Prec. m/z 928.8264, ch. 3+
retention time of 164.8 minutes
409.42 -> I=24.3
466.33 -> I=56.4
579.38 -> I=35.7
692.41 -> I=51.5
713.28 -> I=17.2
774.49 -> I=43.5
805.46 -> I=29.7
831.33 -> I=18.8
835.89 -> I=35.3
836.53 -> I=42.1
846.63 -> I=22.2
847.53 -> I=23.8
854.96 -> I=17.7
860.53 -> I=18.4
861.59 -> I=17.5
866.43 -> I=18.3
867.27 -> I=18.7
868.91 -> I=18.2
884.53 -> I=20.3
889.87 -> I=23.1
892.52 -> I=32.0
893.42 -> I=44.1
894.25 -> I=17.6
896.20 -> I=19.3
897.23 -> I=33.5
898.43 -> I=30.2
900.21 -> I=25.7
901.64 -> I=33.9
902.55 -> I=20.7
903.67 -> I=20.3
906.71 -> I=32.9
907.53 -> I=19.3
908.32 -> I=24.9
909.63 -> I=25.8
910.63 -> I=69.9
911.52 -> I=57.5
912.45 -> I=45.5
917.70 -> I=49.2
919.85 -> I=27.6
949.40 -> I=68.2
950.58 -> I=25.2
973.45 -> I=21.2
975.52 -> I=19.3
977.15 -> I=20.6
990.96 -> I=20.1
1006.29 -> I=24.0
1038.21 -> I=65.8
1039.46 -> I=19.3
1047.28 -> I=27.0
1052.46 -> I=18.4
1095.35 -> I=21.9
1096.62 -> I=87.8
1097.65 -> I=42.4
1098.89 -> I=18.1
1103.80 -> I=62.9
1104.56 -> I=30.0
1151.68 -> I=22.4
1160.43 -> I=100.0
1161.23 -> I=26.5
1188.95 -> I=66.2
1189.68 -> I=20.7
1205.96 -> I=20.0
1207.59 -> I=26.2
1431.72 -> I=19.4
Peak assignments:
| m/z | ion |
|---|---|
| 466.33 | y4 |
| 579.38 | y5 +I |
| 692.41 | y6 +I |
| 805.46 | y7 +L |
| 892.52 | y8 +S |
| 949.40 | y9 +G |
| 1096.62 | y10 +F |
| 906.71 | y19^2+ |
| 1006.29 | y22^2+ +GAA |
| 774.49 | b9 |
| 831.33 | b10 +G |
| 973.45 | b12 +AA |
| 1431.72 | b18 |
| 990.96 | b24^2+ |
| 1047.28 | b25^2+ +L |
| 1103.80 | b26^2+ +I |
| 1160.43 | b27^2+ +I |
| 1188.95 | b28^2+ +G |
| 884.53 | b11-H2O |
| 835.89 | b21-H2O^2+ |
| 909.63 | b22-H2O^2+ |
| 1038.21 | b25-H2O^2+ |
| 950.58 | y9 iso1 |
| 1097.65 | y10 iso1 |
What it could be:
1. YIGAGAAAVGAAGSGSGIGTVFGSLIIGYAR (probable, 90%)
Matched intensity: 49% | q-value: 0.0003

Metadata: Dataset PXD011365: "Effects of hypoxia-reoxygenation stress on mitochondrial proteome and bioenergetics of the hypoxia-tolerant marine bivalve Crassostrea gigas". Source organism: Magallana gigas. The sample: material: gill mitochondria; extract: phosphoprotein-enriched mitochondrial proteins. Peptides were produced with trypsin as the protease. Fragmentation mode: CID. Fragment tolerance: 0.5 m/z.